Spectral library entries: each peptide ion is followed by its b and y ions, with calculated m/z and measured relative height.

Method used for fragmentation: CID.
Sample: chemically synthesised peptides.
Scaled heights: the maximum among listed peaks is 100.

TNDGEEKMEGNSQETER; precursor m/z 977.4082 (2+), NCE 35
m/z 304.162 intensidad 1 [y2]
m/z 331.125 intensidad 1 [b3]
m/z 388.146 intensidad 1 [b4]
m/z 405.209 intensidad 9 [y3]
m/z 517.189 intensidad 4 [b5]
m/z 534.252 intensidad 6 [y4]
m/z 646.231 intensidad 8 [b6]
m/z 654.796 intensidad 5 [y11^2]
m/z 662.310 intensidad 7 [y5]
m/z 710.786 intensidad 6 [b13^2]
m/z 719.317 intensidad 13 [y12^2]
m/z 749.342 intensidad 20 [y6]
m/z 774.326 intensidad 7 [b7]
m/z 775.307 intensidad 5 [b14^2]
m/z 783.839 intensidad 2 [y13^2]
m/z 812.349 intensidad 100 [y14^2]
m/z 863.385 intensidad 9 [y7]
m/z 869.863 intensidad 28 [y15^2]
m/z 905.367 intensidad 19 [b8]
m/z 920.407 intensidad 68 [y8]
m/z 926.884 intensidad 5 [y16^2]
m/z 1034.410 intensidad 23 [b9]
m/z 1049.449 intensidad 54 [y9]
m/z 1091.431 intensidad 3 [b10]
m/z 1180.490 intensidad 73 [y10]
m/z 1205.474 intensidad 7 [b11]
m/z 1292.506 intensidad 3 [b12]
m/z 1308.585 intensidad 26 [y11]
m/z 1420.564 intensidad 5 [b13]
m/z 1437.627 intensidad 17 [y12]
m/z 1549.607 intensidad 4 [b14]
m/z 1779.697 intensidad 5 [b16]

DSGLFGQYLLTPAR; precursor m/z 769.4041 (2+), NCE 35
m/z 260.088 intensidad 2 [b3]
m/z 343.209 intensidad 55 [y3]
m/z 373.172 intensidad 8 [b4]
m/z 444.257 intensidad 100 [y4]
m/z 520.240 intensidad 13 [b5]
m/z 557.341 intensidad 31 [y5]
m/z 577.262 intensidad 3 [b6]
m/z 583.322 intensidad 4 [y10^2]
m/z 639.864 intensidad 3 [y11^2]
m/z 668.375 intensidad 5 [y12^2]
m/z 670.425 intensidad 20 [y6]
m/z 705.320 intensidad 8 [b7]
m/z 711.891 intensidad 1 [y13^2]
m/z 833.488 intensidad 22 [y7]
m/z 868.384 intensidad 12 [b8]
m/z 961.547 intensidad 7 [y8]
m/z 981.468 intensidad 21 [b9]
m/z 1018.568 intensidad 49 [y9]
m/z 1094.552 intensidad 86 [b10]
m/z 1165.636 intensidad 38 [y10]
m/z 1195.599 intensidad 64 [b11]
m/z 1363.689 intensidad 2 [b13]

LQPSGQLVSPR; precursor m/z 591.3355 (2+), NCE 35
m/z 242.150 intensidad 24 [b2]
m/z 359.204 intensidad 9 [y3]
m/z 458.272 intensidad 1 [y4]
m/z 470.764 intensidad 65 [y9^2]
m/z 756.436 intensidad 1 [y7]
m/z 823.467 intensidad 8 [b8]
m/z 910.499 intensidad 2 [b9]
m/z 940.521 intensidad 100 [y9]

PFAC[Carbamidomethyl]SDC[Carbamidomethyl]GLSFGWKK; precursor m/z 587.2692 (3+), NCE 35
m/z 245.128 intensidad 8 [b2]
m/z 316.166 intensidad 3 [b3]
m/z 333.192 intensidad 2 [y5^2]
m/z 376.708 intensidad 4 [y6^2]
m/z 433.250 intensidad 1 [y7^2]
m/z 461.287 intensidad 3 [y3]
m/z 476.196 intensidad 5 [b4]
m/z 518.309 intensidad 8 [y4]
m/z 541.776 intensidad 24 [y9^2]
m/z 563.228 intensidad 2 [b5]
m/z 599.290 intensidad 2 [y10^2]
m/z 642.806 intensidad 7 [y11^2]
m/z 665.377 intensidad 9 [y5]
m/z 678.255 intensidad 12 [b6]
m/z 722.821 intensidad 19 [y12^2]
m/z 752.409 intensidad 21 [y6]
m/z 758.340 intensidad 100 [y13^2]
m/z 831.874 intensidad 42 [y14^2]
m/z 838.286 intensidad 1 [b7]
m/z 865.493 intensidad 2 [y7]
m/z 895.307 intensidad 10 [b8]
m/z 922.515 intensidad 4 [y8]
m/z 1008.391 intensidad 2 [b9]
m/z 1082.545 intensidad 2 [y9]

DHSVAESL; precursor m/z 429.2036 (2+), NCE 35
m/z 132.102 intensidad 17 [y1]
m/z 219.134 intensidad 68 [y2]
m/z 220.100 intensidad 6 [b4^2]
m/z 320.140 intensidad 1 [b6^2]
m/z 340.125 intensidad 2 [b3]
m/z 348.177 intensidad 9 [y3]
m/z 363.656 intensidad 27 [b7^2]
m/z 419.214 intensidad 4 [y4]
m/z 439.194 intensidad 4 [b4]
m/z 510.231 intensidad 18 [b5]
m/z 605.314 intensidad 1 [y6]
m/z 639.273 intensidad 100 [b6]
m/z 726.305 intensidad 66 [b7]

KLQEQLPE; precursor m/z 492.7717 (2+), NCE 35
m/z 245.113 intensidad 80 [y2]
m/z 358.197 intensidad 11 [y3]
m/z 370.245 intensidad 9 [b3]
m/z 419.245 intensidad 9 [b7^2]
m/z 499.287 intensidad 1 [b4]
m/z 615.298 intensidad 5 [y5]
m/z 627.346 intensidad 10 [b5]
m/z 740.430 intensidad 100 [b6]
m/z 743.357 intensidad 2 [y6]

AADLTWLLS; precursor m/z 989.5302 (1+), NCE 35
m/z 472.240 intensidad 2 [b5]
m/z 518.297 intensidad 2 [y4]
m/z 658.320 intensidad 11 [b6]
m/z 771.404 intensidad 50 [b7]
m/z 884.488 intensidad 100 [b8]

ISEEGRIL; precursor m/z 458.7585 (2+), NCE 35
m/z 132.102 intensidad 3 [y1]
m/z 201.123 intensidad 34 [b2]
m/z 229.658 intensidad 1 [y4^2]
m/z 245.186 intensidad 8 [y2]
m/z 330.166 intensidad 6 [b3]
m/z 336.669 intensidad 3 [b6^2]
m/z 358.701 intensidad 25 [y6^2]
m/z 393.211 intensidad 34 [b7^2]
m/z 401.287 intensidad 5 [y3]
m/z 402.217 intensidad 23 [y7^2]
m/z 587.351 intensidad 40 [y5]
m/z 672.331 intensidad 9 [b6]
m/z 716.394 intensidad 100 [y6]
m/z 785.415 intensidad 19 [b7]
m/z 803.426 intensidad 44 [y7]

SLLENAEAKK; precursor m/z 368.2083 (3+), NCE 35
m/z 173.626 intensidad 21 [y3^2]
m/z 201.123 intensidad 12 [b2]
m/z 395.209 intensidad 6 [y7^2]
m/z 443.250 intensidad 1 [b4]
m/z 451.751 intensidad 100 [y8^2]
m/z 508.293 intensidad 2 [y9^2]

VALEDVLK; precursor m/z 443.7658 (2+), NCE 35
m/z 147.113 intensidad 1 [y1]
m/z 171.113 intensidad 26 [b2]
m/z 260.197 intensidad 1 [y2]
m/z 284.197 intensidad 3 [b3]
m/z 358.713 intensidad 10 [y6^2]
m/z 359.265 intensidad 3 [y3]
m/z 413.239 intensidad 2 [b4]
m/z 474.292 intensidad 3 [y4]
m/z 528.266 intensidad 1 [b5]
m/z 603.335 intensidad 17 [y5]
m/z 627.335 intensidad 1 [b6]
m/z 716.419 intensidad 100 [y6]
m/z 740.419 intensidad 3 [b7]
m/z 787.456 intensidad 18 [y7]

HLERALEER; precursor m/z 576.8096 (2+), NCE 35
m/z 175.119 intensidad 12 [y1]
m/z 251.150 intensidad 10 [b2]
m/z 304.162 intensidad 69 [y2]
m/z 380.193 intensidad 2 [b3]
m/z 387.217 intensidad 9 [y6^2]
m/z 425.233 intensidad 2 [b7^2]
m/z 433.204 intensidad 2 [y3]
m/z 451.738 intensidad 4 [y7^2]
m/z 489.754 intensidad 5 [b8^2]
m/z 508.280 intensidad 4 [y8^2]
m/z 536.294 intensidad 6 [b4]
m/z 546.288 intensidad 18 [y4]
m/z 607.331 intensidad 1 [b5]
m/z 617.325 intensidad 9 [y5]
m/z 720.415 intensidad 7 [b6]
m/z 773.426 intensidad 6 [y6]
m/z 849.458 intensidad 100 [b7]
m/z 902.469 intensidad 1 [y7]
m/z 978.500 intensidad 27 [b8]

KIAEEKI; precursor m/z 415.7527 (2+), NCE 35
m/z 132.102 intensidad 10 [y1]
m/z 242.186 intensidad 13 [b2]
m/z 260.197 intensidad 15 [y2]
m/z 295.163 intensidad 2 [y5^2]
m/z 313.223 intensidad 7 [b3]
m/z 350.205 intensidad 19 [b6^2]
m/z 351.705 intensidad 8 [y6^2]
m/z 389.239 intensidad 44 [y3]
m/z 442.266 intensidad 24 [b4]
m/z 518.282 intensidad 8 [y4]
m/z 571.309 intensidad 37 [b5]
m/z 589.319 intensidad 100 [y5]
m/z 699.404 intensidad 47 [b6]
m/z 702.403 intensidad 81 [y6]